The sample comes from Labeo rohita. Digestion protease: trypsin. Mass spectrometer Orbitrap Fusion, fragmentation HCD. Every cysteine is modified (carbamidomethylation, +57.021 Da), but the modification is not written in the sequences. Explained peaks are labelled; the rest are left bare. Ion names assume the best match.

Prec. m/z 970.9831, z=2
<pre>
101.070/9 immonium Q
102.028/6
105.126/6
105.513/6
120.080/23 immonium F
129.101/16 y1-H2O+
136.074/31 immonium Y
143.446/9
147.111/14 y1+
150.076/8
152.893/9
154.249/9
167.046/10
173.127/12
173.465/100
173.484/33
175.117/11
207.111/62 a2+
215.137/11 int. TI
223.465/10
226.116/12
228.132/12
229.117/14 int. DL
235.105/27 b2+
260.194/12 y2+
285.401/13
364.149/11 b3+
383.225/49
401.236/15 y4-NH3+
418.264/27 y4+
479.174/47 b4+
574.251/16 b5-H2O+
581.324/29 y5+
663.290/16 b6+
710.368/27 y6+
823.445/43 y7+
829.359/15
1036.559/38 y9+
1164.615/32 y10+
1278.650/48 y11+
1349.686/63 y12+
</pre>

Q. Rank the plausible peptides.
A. SFEDLANQNVIEYGTIK
Match confidence: confident

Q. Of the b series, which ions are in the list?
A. b2, b3, b4 and b6.

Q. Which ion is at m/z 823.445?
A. At m/z 823.445 the ion is y7+, which denotes the last 7 residues (IEYGTIK), charge 1+.

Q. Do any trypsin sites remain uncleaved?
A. It has none.

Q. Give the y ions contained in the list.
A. y1, y2, y4, y5, y6, y7, y9, y10, y11 and y12.